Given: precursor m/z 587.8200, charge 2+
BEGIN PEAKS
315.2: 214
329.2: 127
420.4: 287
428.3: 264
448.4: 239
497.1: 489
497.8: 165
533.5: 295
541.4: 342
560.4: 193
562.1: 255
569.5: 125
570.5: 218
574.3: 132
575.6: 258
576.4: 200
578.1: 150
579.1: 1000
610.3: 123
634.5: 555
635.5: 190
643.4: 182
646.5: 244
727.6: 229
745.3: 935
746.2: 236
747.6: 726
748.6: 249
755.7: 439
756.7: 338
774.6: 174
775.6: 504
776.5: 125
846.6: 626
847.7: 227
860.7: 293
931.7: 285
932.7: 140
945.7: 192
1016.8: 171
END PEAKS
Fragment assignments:
- y4, 420.4
- y5, 533.5
- y6, 646.5
- y7, 775.6
- y8, 846.6
- y9, 945.7
- y10, 1016.8
- b4, 329.2
- a8, 727.6
- parent-H2O++, 579.1
- y7 M+1, 776.5
- y8 M+1, 847.7
Possible sequences:
1) SAAVAELLDASK [almost certain, 99%]
Error: +1.1 ppm | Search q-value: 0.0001 | Observed mass: 1173.625 Da

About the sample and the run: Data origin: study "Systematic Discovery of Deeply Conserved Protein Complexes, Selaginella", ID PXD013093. Taxon: Selaginella moellendorffii. Protease for the digest: trypsin. The instrument was Orbitrap Fusion Lumos. MS2 resolution: low (0.5 m/z tolerance).